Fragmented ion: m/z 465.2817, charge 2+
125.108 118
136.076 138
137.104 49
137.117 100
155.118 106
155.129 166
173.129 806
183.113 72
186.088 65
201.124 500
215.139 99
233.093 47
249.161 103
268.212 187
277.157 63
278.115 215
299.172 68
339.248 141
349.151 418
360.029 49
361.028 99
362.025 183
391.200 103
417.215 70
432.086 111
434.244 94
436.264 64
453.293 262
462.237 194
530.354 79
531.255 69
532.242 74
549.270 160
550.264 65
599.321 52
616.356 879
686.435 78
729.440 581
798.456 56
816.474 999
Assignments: 155.129 is y1 +K(+8) | 268.212 is y2 +L | 339.248 is y3 +A | 453.293 is y4 +N | 616.356 is y5 +Y | 729.440 is y6 +I | 816.474 is y7 +S | 201.124 is b2 +LS | 137.117 is y1-H2O | 436.264 is y4-NH3 | 798.456 is y7-H2O | 183.113 is b2-H2O | 173.129 is a2 | 186.088 is internal-NA | 249.161 is internal-IY-CO | 277.157 is internal-IY | 278.115 is internal-YN | 299.172 is internal-NAL | 349.151 is internal-YNA | 391.200 is internal-IYN | 462.237 is internal-IYNA | 136.076 is imm. Y
Proposed sequence: LSIYNALK(+8)
Reliability: 0.99
Theoretical neutral mass: 928.5473 Da; Bond coverage: 7 of 7; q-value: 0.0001; Protein match: Plectin (PLEC, Q15149); Position in protein: 3175-3182; Neutral mass: 928.549 Da

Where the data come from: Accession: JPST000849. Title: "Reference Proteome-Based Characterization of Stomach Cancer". Source organism: Homo sapiens. The sample: strain: MKN-74; material: cells; health: stomach cancer; fraction: fraction 7. Proteins were subjected to digestion with trypsin. MS2 spectra: HCD, acquired on Q Exactive.